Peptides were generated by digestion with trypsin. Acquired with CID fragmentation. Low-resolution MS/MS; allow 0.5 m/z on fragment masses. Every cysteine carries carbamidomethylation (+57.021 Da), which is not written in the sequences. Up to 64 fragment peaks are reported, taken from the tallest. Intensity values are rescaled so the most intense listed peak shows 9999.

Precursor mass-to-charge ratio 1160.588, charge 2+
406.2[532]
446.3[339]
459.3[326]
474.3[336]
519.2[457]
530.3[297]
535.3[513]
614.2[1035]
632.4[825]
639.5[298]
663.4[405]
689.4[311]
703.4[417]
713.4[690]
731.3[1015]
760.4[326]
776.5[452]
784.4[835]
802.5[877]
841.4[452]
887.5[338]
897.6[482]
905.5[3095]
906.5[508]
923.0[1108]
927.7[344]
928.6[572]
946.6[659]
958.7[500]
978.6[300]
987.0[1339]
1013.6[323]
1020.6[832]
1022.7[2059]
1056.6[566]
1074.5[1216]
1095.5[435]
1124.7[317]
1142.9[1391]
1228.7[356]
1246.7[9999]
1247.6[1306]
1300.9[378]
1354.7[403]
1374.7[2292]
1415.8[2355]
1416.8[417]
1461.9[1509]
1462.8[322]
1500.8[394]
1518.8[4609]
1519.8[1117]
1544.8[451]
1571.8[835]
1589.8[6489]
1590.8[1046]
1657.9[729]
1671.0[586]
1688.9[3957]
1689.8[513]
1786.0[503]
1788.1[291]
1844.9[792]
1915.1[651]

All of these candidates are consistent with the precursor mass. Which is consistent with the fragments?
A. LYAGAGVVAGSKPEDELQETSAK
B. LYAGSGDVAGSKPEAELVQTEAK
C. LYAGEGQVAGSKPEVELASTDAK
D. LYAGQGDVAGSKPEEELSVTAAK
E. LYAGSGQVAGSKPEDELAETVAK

Option A: LYAGAGVVAGSKPEDELQETSAK. Matched b and y fragment ions: 29 for A, 4 for B, 5 for C, 5 for D and 9 for E.

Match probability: 99%
Assigned peaks:
mz,ion
406.2,y_4+
535.3,y_5+
663.4,y_6+
776.5,y_7+
905.5,y_8+
1020.6,y_9+
1246.7,y_11+
1374.7,y_12+
1461.9,y_13+
1518.8,y_14+
1589.8,y_15+
1688.9,y_16+
1844.9,y_18+
923.0,y_18++
958.7,y_19++
987.0,y_20++
1022.7,y_21++
632.4,b_7+
802.5,b_9+
946.6,b_11+
1074.5,b_12+
1415.8,b_15+
1544.8,b_16+
1657.9,b_17+
1786.0,b_18+
1915.1,b_19+
887.5,y_8-H2O+
1228.7,y_11-H2O+
1500.8,y_14-H2O+
1571.8,y_15-H2O+
1671.0,y_16-H2O+
1013.6,y_21-H2O++
459.3,b_5-NH3+
614.2,b_7-H2O+
713.4,b_8-H2O+
784.4,b_9-H2O+
841.4,b_10-H2O+
928.6,b_11-H2O+
1056.6,b_12-H2O+
703.4,a_8+
731.3,y_13++ or b_8+
906.5,y_8+ isotope
1247.6,y_11+ isotope
1416.8,b_15+ isotope
1462.8,y_13+ isotope
1519.8,y_14+ isotope
1590.8,y_15+ isotope
1689.8,y_16+ isotope